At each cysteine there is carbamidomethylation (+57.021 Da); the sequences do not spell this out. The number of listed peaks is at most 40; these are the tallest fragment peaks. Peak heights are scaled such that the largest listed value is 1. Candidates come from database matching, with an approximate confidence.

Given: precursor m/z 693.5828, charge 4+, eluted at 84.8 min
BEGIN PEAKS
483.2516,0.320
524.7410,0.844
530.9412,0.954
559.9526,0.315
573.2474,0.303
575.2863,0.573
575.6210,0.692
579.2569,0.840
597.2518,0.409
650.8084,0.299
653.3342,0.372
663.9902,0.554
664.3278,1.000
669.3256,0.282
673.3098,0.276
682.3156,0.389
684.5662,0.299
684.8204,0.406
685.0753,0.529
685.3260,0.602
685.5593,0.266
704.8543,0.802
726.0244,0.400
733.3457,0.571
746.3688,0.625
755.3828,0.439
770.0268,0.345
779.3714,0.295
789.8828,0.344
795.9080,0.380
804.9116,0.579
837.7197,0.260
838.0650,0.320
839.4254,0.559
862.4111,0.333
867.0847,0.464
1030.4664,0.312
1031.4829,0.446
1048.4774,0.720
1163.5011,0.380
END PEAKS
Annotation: y6 579.2569 | y8 +SL 779.3714 | y11 +PDG 1048.4774 | y11^2 524.7410 | y12 +S(fo) 1163.5011 | y14^2 +TV 682.3156 | b13^2 704.8543 | b14^2 +T 755.3828 | b15^2 +V 804.9116 | b16^3 +S(fo) 575.2863 | b24^3 837.7197 | y11-H2O 1030.4664 | y12-H2O^2 573.2474 | y14-H2O^2 673.3098 | b14-H2O^2 746.3688 | b15-H2O^2 795.9080 | b20-H2O^2 1031.4829 | b16^3 iso1 575.6210
First choice: TNHIGHTGYLNTVTVS(fo)PDGSLCASGGK (40%)

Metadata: The specimen is from Mus musculus. Sample conditions: run type: fraction series; strain: C57BL/6; material: cerebellum; extract: synaptosome fraction; treatment: DSSO cross-linking; fraction: SCX fraction 19. The digesting enzyme was trypsin. The fragmentation method was CID, and the measurements were made on LTQ Orbitrap Elite.